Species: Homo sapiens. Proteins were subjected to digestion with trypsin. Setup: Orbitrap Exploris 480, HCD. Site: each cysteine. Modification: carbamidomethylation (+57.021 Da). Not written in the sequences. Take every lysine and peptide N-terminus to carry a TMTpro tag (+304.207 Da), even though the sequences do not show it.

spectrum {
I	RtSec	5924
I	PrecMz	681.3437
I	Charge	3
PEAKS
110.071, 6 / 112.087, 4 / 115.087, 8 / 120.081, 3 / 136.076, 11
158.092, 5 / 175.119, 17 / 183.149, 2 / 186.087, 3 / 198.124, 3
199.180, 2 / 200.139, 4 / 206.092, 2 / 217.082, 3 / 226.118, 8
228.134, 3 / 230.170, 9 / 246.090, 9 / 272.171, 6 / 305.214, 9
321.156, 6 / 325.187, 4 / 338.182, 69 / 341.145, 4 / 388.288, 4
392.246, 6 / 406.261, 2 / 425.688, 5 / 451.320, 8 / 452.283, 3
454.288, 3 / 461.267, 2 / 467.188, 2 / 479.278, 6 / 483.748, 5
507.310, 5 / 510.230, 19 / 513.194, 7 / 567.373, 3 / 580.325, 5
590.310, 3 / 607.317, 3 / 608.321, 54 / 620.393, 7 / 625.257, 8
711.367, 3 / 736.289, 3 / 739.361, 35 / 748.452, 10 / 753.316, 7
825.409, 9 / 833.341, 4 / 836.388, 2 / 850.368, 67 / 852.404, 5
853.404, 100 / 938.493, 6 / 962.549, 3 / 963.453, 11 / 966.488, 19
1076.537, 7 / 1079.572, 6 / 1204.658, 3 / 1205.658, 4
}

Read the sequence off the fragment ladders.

The precursor appears at m/z 681.3437 with charge 3+; its neutral mass is 2041.009 Da.

From the C-terminus, the y series, with water plus one proton (19.018) as its origin:
y1 175.119: +156.101 = R
y2 338.182: +163.063 = Y
y4 510.230: +172.048 = a gap that could be D + G
y5 625.257: +115.027 = D
y6 753.316: +128.059 = Q
y7 850.368: +97.052 = P
y8 963.453: +113.085 = L/I
y9 1076.537: +113.084 = L/I
MH+ exceeds the last y ion by 965.48, corresponding to an open gap

Series: b; read from: N-terminus; start: a proton (1.007):
b1 392.246: +391.239 = S with the terminal +304.21
b2 479.278: +87.032 = S
b3 608.321: +129.043 = E
b4 739.361: +131.040 = M
b5 853.404: +114.043 = N
b6 966.488: +113.084 = L/I
b7 1079.572: +113.084 = L/I

The steps fix SSEMNLLLPQD[172.048 Da]YR, where a mass stands for residues that they leave open. Mass does not tell L from I, so L stands for either.

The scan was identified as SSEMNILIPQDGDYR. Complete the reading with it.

GD accounts for the 172.048 gap (calc. 172.048).
The peptide's calculated mass is 2041.011 Da.

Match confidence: almost certain
Peak labels:
y1	175.119
y2	338.182
y4	510.230
y5	625.257
y6	753.316
y7	850.368
y7²⁺	425.688
y8	963.453
y9	1076.537
b1	392.246
b2	479.278
b3	608.321
b4	739.361
b5	853.404
b6	966.488
b7	1079.572
y1-NH3	158.092
y2-NH3	321.156
y6-NH3	736.289
y7-NH3	833.341
b2-H2O	461.267
b3-H2O	590.310
a3	580.325
a4	711.367
a5	825.409
a6	938.493
int PQ-CO	198.124
int NI-CO	200.139
int SE	217.082
int PQ	226.118
int NI	228.134
int MN	246.090
int PQD	341.145
int LIPQ	452.283
int PQDGD	513.194
immonium R-NH3	112.087
immonium Y	136.076
intact tag	305.214